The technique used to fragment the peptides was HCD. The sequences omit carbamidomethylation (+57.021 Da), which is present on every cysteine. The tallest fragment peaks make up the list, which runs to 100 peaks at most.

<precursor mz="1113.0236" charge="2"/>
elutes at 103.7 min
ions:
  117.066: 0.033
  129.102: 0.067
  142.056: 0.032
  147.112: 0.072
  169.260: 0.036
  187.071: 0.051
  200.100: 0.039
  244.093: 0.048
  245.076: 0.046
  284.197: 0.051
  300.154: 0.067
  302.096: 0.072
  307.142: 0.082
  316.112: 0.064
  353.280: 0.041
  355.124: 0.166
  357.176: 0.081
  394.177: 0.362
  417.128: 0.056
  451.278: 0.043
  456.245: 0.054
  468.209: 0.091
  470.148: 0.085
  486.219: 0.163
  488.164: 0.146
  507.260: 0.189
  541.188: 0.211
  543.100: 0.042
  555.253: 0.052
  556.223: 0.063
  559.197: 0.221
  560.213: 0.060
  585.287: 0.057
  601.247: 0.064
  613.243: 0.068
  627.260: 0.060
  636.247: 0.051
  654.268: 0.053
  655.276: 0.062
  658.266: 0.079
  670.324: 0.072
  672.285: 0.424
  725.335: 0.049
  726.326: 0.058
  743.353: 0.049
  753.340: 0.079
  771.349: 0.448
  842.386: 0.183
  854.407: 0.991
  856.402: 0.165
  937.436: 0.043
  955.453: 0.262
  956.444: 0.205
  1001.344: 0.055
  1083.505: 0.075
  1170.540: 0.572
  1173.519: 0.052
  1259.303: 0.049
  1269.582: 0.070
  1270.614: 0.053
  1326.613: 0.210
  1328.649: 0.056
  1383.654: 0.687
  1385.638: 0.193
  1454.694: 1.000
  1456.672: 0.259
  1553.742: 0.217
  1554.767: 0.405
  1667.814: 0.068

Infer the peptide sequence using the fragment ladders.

Given a precursor m/z of 1113.0236 and a charge of 2+, the neutral mass equals 2224.033 Da.

y fragments, read from the C-terminus, starting with one water and one proton (19.018):
y1 147.112: +128.094 = K
y2 307.142: +160.030 = C(+57.02)
y3 394.177: +87.035 = S
y4 507.260: +113.083 = L/I
y5 670.324: +163.064 = Y
y7 854.407: +184.083 = a gap (could be P + S, in either order)
y8 955.453: +101.046 = T
y9 1083.505: +128.052 = Q
y10 1170.540: +87.035 = S
y12 1326.613: +156.073 = a gap (could be G + V, in either order)
y13 1383.654: +57.041 = G
y14 1454.694: +71.040 = A
Taking the last y ion from MH+ leaves 770.35 = an unassigned stretch

From the N-terminus, the b series, with one proton (1.007) as its origin:
b 187.071: +186.064 = a gap (could be W, or A + D, or E + G, in either order)
b 316.112: +129.041 = E
b 488.164: +172.052 = a gap (could be D + G, in either order)
b 559.197: +71.033 = A
b 672.285: +113.088 = L/I
b 771.349: +99.064 = V
b 842.386: +71.037 = A
b 956.444: +114.058 = perhaps N, or G + G

b 956.444 plus y 1326.613 differs from the neutral mass plus two protons by 57.01 = G
b 956.444 plus y 1170.540 differs from the neutral mass plus two protons by 99.06 = V

So far the sequence reads {186.064}E{172.052}ALVAGGVSQT{184.083}YLSCK, with masses in place of the unread parts. Each L may be isoleucine.

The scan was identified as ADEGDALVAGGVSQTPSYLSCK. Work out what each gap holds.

186.064 = AD (calculated 186.064)
172.052 = GD (calculated 172.048)
184.083 = PS (calculated 184.085)
Whole peptide: calculated 2224.032 Da, measured 2224.033.

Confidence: very high, 99%
Matched peaks: y1+ at 147.112, y2+ at 307.142, y3+ at 394.177, y4+ at 507.260, y5+ at 670.324, y7+ at 854.407, y8+ at 955.453, y9+ at 1083.505, y10+ at 1170.540, y12+ at 1326.613, y13+ at 1383.654, y14+ at 1454.694, y15+ at 1553.742, b2+ at 187.071, b3+ at 316.112, b5+ at 488.164, b6+ at 559.197, b7+ at 672.285, b8+ at 771.349, b9+ at 842.386, b11+ at 956.444, y1-H2O+ at 129.102, y8-H2O+ at 937.436, b4-H2O+ at 355.124, b5-H2O+ at 470.148, b6-H2O+ at 541.188, b7-H2O+ at 654.268, b8-H2O+ at 753.340, a8+ at 743.353, internal-GDA at 244.093, internal-DE at 245.076, internal-ALV at 284.197, internal-DAL at 300.154, internal-DEG at 302.096, internal-GDAL at 357.176